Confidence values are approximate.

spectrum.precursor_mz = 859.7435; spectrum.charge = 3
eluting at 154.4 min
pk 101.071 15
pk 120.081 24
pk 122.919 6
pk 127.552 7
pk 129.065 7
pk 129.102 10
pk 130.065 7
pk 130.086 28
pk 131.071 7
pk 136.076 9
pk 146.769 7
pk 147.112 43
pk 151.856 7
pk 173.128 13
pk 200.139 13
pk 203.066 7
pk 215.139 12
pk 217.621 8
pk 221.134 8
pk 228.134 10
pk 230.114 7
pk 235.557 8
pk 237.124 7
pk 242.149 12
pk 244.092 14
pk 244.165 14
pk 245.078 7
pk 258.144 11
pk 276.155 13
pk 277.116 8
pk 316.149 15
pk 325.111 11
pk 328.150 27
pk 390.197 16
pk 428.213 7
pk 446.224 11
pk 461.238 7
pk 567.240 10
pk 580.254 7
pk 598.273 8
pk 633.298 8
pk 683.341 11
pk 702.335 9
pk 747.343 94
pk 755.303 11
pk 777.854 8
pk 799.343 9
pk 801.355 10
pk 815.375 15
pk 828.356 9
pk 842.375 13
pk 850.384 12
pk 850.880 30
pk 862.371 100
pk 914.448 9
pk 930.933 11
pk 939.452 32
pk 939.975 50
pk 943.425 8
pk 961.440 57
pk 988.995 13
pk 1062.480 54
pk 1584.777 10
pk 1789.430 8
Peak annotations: 147.112 y1; 276.155 y2; 390.197 y3; 633.298 y5; 747.343 y7; 862.371 y8; 961.440 y9; 1062.480 y10; 129.102 y1-18; 130.086 y1-17; 258.144 y2-18; 943.425 y9-18; 683.341 b7-18; 200.139 int. QV-28; 203.066 int. DS; 215.139 int. TL; 228.134 int. QV; 242.149 int. LQ; 244.092 int. NE; 316.149 int. TVN(deam); 101.071 Q immonium
Best match: GDSTLQVSSGLNENLTVN(deam)GGGWNEK (confidence 90%)
Modifications: deamidation on N18
Intensity explained: 52%
Cleavages seen: 8 of 24
Protein: Protein LYRIC (MTDH, Q86UE4)
Protein positions: 265-289
Order taken from the database: G1-L15, G21-W22

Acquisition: Species sampled: Homo sapiens. enzyme=trypsin. For these spectra the fragmentation method was HCD.